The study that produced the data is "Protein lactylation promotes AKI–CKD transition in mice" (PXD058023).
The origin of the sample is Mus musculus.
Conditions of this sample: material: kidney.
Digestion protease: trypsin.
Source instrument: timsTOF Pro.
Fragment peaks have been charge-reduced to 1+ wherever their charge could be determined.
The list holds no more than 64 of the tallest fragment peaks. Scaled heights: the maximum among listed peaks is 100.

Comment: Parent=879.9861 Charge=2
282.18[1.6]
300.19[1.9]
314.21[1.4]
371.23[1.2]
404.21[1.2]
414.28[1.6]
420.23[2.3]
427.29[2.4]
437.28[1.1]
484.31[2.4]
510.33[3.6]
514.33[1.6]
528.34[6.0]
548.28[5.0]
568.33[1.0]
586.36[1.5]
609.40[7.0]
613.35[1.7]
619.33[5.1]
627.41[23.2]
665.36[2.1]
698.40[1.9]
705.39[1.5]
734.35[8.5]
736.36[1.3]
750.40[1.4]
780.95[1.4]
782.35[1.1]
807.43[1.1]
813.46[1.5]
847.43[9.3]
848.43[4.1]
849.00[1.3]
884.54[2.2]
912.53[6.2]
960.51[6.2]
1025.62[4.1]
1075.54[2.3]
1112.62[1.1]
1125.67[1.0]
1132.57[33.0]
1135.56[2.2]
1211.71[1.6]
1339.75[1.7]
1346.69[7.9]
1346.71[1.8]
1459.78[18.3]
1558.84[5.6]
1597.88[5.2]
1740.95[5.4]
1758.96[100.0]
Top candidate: VTVLK[+86.0368]GDILDAQC[+57.0215]LK, 0.90
Modifications: hydroxyisobutyrylation on K5 and carbamidomethylation on C13
Error: -1.2 ppm
Bonds covered: 12 of 14
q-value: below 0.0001
Species: Mus musculus
Neutral mass: 1757.958 Da
Order taken from the database: V1-T2, L14-K15
Annotated peaks: parent (1758.96), y10 (1132.57), b5 (627.41), y12 (1459.78), y7 (847.43), y6 (734.35), y11 (1346.69), b5-H2O (609.40), b8 (912.53), y8 (960.51), y13 (1558.84), y5 (619.33), y4 (548.28), b9 (1025.62), y9 (1075.54), y3 (420.23), a8 (884.54), b3 (300.19), b12 (1339.75), b3-H2O (282.18), int TVL (314.21), b13(2+) (750.40)